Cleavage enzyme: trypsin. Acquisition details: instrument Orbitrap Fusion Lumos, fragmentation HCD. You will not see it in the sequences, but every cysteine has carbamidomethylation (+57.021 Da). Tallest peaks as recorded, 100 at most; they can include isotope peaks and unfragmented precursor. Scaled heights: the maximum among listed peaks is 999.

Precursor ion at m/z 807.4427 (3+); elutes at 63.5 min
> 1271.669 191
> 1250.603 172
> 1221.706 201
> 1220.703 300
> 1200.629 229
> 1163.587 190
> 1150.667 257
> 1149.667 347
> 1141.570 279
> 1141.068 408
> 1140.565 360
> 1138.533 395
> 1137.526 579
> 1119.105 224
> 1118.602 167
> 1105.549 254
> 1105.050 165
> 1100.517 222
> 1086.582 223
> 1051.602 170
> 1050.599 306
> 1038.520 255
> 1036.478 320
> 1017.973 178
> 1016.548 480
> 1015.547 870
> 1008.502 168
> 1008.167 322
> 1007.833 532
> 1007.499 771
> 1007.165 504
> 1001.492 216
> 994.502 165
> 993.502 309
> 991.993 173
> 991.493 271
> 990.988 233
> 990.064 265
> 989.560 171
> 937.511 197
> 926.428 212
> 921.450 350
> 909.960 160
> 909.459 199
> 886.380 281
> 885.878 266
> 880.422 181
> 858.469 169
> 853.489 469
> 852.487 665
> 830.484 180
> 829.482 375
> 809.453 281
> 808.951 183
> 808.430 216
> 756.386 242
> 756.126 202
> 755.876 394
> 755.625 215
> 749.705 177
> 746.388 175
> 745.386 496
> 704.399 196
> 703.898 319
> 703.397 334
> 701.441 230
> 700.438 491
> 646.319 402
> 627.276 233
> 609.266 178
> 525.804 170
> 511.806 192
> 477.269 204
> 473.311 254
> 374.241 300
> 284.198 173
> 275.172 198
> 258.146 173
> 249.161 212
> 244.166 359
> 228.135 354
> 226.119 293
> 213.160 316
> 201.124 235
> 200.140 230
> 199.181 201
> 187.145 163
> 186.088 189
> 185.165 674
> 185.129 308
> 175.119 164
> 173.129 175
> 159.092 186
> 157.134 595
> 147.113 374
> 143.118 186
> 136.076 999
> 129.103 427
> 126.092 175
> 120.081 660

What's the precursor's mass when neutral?
The value is 2419.306 Da, the product of (m/z − 1.00728) and 3.

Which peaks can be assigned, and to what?
147.113 = y1 +K, 275.172 = y2 +Q, 374.241 = y3 +V, 473.311 = y4 +V, 700.438 = y7 +GAV, 829.482 = y8 +E, 1015.547 = y10 +GE, 1086.582 = y11 +A, 1200.629 = y12 +N, 1271.669 = y13 +A, 989.560 = y19++, 1118.602 = y21++ +EE, 185.129 = b2 +AI, 809.453 = b7, 937.511 = b8 +Q, 1050.599 = b9 +I, 525.804 = b9++, 1149.667 = b10 +V, 1220.703 = b11 +A, 703.397 = b13++ +NA, 129.103 = y1-H2O, 258.146 = y2-NH3, 157.134 = a2, 228.135 = internal GAV, 284.198 = internal IVA, 701.441 = y7 isotope, 703.898 = b13++ isotope, 704.399 = b13++ 2nd isotope, 830.484 = y8 isotope, 990.064 = y19++ isotope, 1016.548 = y10 isotope, 1051.602 = b9 isotope, 1119.105 = y21++ isotope, 1150.667 = b10 isotope, 1221.706 = b11 isotope

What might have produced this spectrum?
AIEEPLRQIVANAGEEGAVVVQK
Posterior probability: 99%

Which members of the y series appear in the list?
y1, y2, y3, y4, y7, y8, y10, y11, y12, y13, y19 and y21.